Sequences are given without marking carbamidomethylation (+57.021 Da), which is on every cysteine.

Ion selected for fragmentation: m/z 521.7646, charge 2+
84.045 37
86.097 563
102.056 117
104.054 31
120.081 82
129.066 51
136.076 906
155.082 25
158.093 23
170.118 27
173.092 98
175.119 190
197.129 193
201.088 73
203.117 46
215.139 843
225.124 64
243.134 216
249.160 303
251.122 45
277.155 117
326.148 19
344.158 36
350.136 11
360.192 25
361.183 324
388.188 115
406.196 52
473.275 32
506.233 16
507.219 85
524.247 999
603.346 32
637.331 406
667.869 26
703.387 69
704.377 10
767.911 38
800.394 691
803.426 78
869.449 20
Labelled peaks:
m/z 84.045: E-H2O immonium
m/z 86.097: L/I immonium
m/z 102.056: a1
m/z 136.076: Y immonium
m/z 158.093: y1-NH3
m/z 175.119: y1
m/z 215.139: a2
m/z 225.124: b2-H2O
m/z 243.134: b2
m/z 249.160: int. IY-CO
m/z 277.155: int. IY
m/z 344.158: y3-NH3
m/z 350.136: int. YGE
m/z 361.183: y3
m/z 388.188: b3-H2O
m/z 406.196: b3
m/z 506.233: y4-H2O
m/z 507.219: y4-NH3
m/z 524.247: y4
m/z 637.331: y5
m/z 800.394: y6
Call: EIYIYGER, 99%
PTMs: none
Mass error: +1.5 ppm
Share of listed intensity explained: 86%
Cleavages seen: 5 of 7
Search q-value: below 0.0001
Species: Photorhabdus laumondii
Observed mass: 1041.515 Da
Residues whose order the peaks leave open: E1-I2, G6-E7

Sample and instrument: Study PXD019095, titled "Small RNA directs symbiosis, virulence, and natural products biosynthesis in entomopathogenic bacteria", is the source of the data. The sample comes from Photorhabdus laumondii. Proteins were proteolysed with trypsin. Instrument = Q Exactive.